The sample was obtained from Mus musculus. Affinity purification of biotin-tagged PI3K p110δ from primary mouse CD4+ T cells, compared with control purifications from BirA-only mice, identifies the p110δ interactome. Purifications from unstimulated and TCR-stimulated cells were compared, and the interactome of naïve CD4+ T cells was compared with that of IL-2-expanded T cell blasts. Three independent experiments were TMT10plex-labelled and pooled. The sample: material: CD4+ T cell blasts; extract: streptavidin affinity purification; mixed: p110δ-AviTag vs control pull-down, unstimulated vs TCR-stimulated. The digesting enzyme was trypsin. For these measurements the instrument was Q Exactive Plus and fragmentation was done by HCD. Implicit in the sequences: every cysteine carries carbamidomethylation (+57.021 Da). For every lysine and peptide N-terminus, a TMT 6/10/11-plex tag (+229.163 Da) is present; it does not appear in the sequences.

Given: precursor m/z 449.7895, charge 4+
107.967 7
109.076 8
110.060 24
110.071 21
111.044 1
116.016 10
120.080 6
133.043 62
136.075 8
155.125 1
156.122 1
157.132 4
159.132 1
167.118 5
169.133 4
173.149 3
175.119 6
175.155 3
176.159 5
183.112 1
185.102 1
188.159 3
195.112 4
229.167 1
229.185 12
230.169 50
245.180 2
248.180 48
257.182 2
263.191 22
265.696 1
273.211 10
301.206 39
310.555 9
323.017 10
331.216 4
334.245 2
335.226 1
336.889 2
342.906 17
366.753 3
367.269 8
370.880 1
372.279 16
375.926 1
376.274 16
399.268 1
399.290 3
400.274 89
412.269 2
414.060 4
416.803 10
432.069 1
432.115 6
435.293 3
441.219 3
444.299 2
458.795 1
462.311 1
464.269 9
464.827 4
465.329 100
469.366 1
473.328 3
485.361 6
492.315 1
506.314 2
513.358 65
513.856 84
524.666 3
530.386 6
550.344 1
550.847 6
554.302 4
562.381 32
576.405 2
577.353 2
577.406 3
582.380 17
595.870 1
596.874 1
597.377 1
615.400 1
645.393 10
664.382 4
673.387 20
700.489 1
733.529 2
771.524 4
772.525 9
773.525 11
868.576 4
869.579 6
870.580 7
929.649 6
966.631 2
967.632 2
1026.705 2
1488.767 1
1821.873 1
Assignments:
y1 +K 376.274
y2 +K 733.529
y2(2+) 367.269
y2(3+) 245.180
y3(2+) +V 416.803
y4 +P 929.649
y4(2+) 465.329
y4(3+) 310.555
y5 +P 1026.705
y5(2+) 513.856
y5(3+) 342.906
y6(2+) +P 562.381
b1 +A 301.206
b2 +V 400.274
b3 +L 513.358
b4 +C 673.387
a1 273.211
a2 372.279
a3 485.361
a4 645.393
internal PP-CO 167.118
internal PP 195.112
C(cam) immonium 133.043
whole tag 230.169
First choice: AVLCPPPVKK (prob. 99%)
Mass error: -4.1 ppm | Explained intensity: 64% | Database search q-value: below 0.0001